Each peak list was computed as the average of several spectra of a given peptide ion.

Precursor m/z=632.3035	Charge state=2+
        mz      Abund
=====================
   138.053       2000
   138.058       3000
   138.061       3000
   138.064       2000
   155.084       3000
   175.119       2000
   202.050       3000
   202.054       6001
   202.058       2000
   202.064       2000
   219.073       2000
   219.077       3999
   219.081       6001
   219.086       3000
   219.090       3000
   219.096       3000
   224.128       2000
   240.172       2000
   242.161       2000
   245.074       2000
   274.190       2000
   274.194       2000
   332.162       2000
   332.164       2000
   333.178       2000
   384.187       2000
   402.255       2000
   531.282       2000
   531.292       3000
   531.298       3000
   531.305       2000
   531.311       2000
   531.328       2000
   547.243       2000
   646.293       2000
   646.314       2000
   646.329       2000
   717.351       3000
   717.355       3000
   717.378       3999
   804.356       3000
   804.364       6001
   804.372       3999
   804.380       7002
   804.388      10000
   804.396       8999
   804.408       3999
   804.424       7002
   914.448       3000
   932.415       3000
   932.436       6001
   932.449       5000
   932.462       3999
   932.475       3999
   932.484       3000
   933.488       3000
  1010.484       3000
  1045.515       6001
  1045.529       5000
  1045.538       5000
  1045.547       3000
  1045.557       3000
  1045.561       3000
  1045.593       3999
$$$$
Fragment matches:
155.084,b2-CH4SO
175.119,y1
219.081,b2
274.190,y2
332.164,b3
402.255,y3
531.292,y4
547.243,b5
646.314,y5
717.351,y6
804.388,y7
914.448,y8-H2O
932.449,y8
1045.529,y9
Sequence: AM[+15.9949]LQSADEQVR (very strong)
Modifications: oxidation on M2; Formula: C50H86N16O20S; Share of listed intensity explained: 23%; Bond coverage: 9 of 10; Residues the ladder does not order: A1-M2

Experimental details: Taxonomy: Zea mays. How were the ions fragmented? By CID.